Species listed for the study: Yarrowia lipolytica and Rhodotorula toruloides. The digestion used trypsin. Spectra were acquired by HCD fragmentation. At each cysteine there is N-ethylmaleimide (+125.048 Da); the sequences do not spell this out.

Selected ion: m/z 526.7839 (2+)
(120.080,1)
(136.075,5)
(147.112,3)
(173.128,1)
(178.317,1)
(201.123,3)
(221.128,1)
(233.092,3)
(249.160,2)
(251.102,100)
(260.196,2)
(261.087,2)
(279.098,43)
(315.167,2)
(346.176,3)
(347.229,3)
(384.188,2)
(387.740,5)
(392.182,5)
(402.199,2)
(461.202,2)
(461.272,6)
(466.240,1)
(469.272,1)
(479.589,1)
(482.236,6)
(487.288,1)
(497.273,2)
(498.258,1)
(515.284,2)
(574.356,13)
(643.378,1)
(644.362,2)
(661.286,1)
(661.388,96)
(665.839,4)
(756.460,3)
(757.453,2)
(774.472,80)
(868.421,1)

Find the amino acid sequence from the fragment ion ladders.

The precursor appears at m/z 526.7839 with charge 2+; its neutral mass is 1051.553 Da.

y series read C-terminus first; origin at water plus a proton (19.018):
y1 147.112: +128.094 = K
y2 260.196: +113.084 = L/I
y3 347.229: +87.033 = S
y4 461.272: +114.043 = N
y5 574.356: +113.084 = L/I
y6 661.388: +87.032 = S
y7 774.472: +113.084 = L/I
The last y ion falls 278.09 short of MH+, which corresponds to perhaps D + Y, or M + M(+15.99) (order unknown)

Beginning at a proton (1.007), read the b ions from the N-terminus:
b2 279.098: +278.091 = perhaps D + Y, or F + M, or M + M(+15.99) (order unknown)
b3 392.182: +113.084 = L/I

Reading, N- to C-terminus: [278.091]LSLNSLK (unresolved stretches are given as masses). I and L are not distinguished.

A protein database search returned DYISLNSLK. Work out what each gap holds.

278.091 = DY (calculated 278.090)
Calculated mass 1051.555 Da; observed 1051.553 Da.

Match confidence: 99%
Peak identities: a2 = 251.10 | y6 = 661.39 | y7 = 774.47 | b2 = 279.10 | y5 = 574.36 | y4 = 461.27 | immonium Y = 136.08 | y7++ = 387.74 | b3 = 392.18 | y3 = 347.23 | y7-H2O = 756.46 | y1 = 147.11 | internal IS = 201.12 | y6-NH3 = 644.36 | b4-H2O = 461.20 | b2-H2O = 261.09 | internal SLN = 315.17 | internal SLNS = 402.20 | y7-NH3 = 757.45 | y2 = 260.20 | y6-H2O = 643.38 | internal IS-CO = 173.13 | y8++ = 469.27